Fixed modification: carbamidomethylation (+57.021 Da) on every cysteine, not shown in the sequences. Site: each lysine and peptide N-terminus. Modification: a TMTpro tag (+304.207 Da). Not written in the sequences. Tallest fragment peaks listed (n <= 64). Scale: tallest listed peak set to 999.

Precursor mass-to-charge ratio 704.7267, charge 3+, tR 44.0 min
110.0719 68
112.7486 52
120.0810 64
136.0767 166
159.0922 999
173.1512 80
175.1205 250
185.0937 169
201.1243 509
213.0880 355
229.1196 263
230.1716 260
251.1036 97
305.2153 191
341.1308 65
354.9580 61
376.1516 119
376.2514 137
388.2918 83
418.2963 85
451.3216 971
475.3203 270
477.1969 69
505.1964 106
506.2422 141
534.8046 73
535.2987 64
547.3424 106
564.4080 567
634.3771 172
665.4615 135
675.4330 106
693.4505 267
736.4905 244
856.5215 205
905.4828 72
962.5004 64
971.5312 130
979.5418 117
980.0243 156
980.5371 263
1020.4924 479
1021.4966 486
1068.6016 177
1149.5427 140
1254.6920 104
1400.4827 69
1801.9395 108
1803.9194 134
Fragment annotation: y1 (451.3216) | y2 (564.4080) | y3 (665.4615) | y4 (736.4905) | b1 (376.2514) | b2 (475.3203) | b7 (905.4828) | b8 (1020.4924) | imm W (159.0922) | whole tag (305.2153) | b8 isotope (1021.4966)
Match: AVGNSDGDWAVATLK
Est. probability: 99%
Runners-up: n/a
Mods: only the fixed ones
Precursor mass error: +3.5 ppm
Cleavages seen: 8 of 14
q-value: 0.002
Order not shown by the fragments: G3-G7, W9-V11

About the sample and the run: organism=Mus musculus. Recorded for this sample: material: medial prefrontal cortex. For digestion, trypsin was used. MS instrument: Orbitrap Fusion Lumos.